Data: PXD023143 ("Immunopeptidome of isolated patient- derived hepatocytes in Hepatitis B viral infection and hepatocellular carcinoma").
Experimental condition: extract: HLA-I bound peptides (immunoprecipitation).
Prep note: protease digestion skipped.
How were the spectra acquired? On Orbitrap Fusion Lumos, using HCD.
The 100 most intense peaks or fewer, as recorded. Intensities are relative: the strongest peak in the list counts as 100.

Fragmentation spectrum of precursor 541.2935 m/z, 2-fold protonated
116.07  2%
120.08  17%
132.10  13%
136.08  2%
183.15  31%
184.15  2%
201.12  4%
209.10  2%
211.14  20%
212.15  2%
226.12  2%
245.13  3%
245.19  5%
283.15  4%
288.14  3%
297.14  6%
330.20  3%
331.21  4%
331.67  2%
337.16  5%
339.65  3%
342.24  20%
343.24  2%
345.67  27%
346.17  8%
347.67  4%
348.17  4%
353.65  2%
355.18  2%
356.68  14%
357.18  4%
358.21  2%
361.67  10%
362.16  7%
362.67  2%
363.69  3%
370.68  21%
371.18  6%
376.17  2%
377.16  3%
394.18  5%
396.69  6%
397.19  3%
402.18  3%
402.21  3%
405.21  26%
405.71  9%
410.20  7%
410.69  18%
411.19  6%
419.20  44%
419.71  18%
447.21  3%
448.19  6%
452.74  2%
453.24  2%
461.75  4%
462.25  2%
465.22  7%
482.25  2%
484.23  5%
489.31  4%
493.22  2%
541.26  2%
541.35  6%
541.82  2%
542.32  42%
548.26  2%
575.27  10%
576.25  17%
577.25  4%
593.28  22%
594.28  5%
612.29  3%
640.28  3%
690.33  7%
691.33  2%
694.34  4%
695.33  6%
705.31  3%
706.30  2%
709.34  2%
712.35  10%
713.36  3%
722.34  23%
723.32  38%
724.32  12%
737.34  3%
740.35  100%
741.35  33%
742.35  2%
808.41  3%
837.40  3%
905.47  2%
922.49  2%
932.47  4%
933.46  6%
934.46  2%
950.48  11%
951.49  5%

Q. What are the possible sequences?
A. QQHAQFPII
Estimated probability: 99%

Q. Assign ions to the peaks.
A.
- 120.08: immonium F
- 132.10: y1
- 183.15: internal PI-28
- 184.15: internal PI-28 M+1
- 209.10: internal HA
- 211.14: internal PI
- 212.15: internal PI M+1
- 245.13: internal FP
- 245.19: y2
- 288.14: b5-18^2+
- 297.14: b5^2+
- 337.16: internal QHA
- 342.24: y3
- 343.24: y3 M+1
- 358.21: internal FPI
- 361.67: b6-18^2+
- 362.16: b6-17^2+
- 362.67: b6-17^2+ M+1
- 370.68: b6^2+
- 371.18: b6^2+ M+1
- 376.17: b3-18
- 377.16: b3-17
- 394.18: b3
- 410.20: b7-18^2+
- 410.69: b7-17^2+
- 411.19: b7-17^2+ M+1
- 419.20: b7^2+
- 419.71: b7^2+ M+1
- 447.21: b4-18
- 448.19: b4-17
- 465.22: b4
- 484.23: internal HAQF
- 489.31: y4
- 575.27: b5-18
- 576.25: b5-17
- 577.25: b5-17 M+1
- 593.28: b5
- 594.28: b5 M+1
- 712.35: a6
- 713.36: a6 M+1
- 722.34: b6-18
- 723.32: b6-17
- 724.32: b6-17 M+1
- 740.35: b6
- 741.35: b6 M+1
- 742.35: b6 M+2
- 837.40: b7
- 922.49: a8
- 932.47: b8-18
- 933.46: b8-17
- 934.46: b8-17 M+1
- 950.48: b8
- 951.49: b8 M+1

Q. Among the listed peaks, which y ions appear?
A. y1, y2, y3 and y4.

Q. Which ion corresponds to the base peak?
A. What appears at m/z 740.35 is b6, namely the first 6 residues (QQHAQF), charge 1+.